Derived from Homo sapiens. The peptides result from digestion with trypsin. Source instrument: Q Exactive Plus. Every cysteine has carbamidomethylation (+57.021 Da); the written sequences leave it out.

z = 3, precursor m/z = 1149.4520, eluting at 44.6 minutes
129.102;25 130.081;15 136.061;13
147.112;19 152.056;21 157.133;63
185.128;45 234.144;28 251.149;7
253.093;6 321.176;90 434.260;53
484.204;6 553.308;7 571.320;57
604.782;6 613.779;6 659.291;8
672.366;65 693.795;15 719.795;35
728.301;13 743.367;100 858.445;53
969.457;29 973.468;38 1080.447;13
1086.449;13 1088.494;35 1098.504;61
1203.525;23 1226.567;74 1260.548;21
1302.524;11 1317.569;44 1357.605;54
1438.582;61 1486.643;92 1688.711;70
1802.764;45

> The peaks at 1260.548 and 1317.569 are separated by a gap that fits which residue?
The peaks are 57.021 apart, matching glycine (G) with residue mass 57.021.

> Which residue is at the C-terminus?
Lysine (K)

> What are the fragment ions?
147.112 is y1; 234.144 is y2; 321.176 is y3; 434.260 is y4; 571.320 is y5; 672.366 is y6; 858.445 is y7; 973.468 is y8; 1088.494 is y9; 1203.525 is y10; 1260.548 is y11; 1317.569 is y12; 659.291 is y12++; 185.128 is b2; 743.367 is b7; 969.457 is b9; 1098.504 is b10; 1226.567 is b11; 613.779 is b11++; 1357.605 is b12; 1486.643 is b13; 1688.711 is b15; 1802.764 is b16; 129.102 is y1-H2O; 553.308 is y5-H2O; 693.795 is y13-H3PO4++; 604.782 is b11-H2O++; 157.133 is a2; 251.149 is internal HL; 484.204 is internal PEEQ

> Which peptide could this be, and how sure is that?
ALESEGRPEEQMESDNCS[Phospho]GGDDDWTHLSSK [almost certain, 98%]

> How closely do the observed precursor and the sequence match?
Theory gives m/z 1149.4522; the error is then -0.2 ppm.

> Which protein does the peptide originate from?
Sequestosome-1 (SQSTM1, Q13501), residues 315 to 344.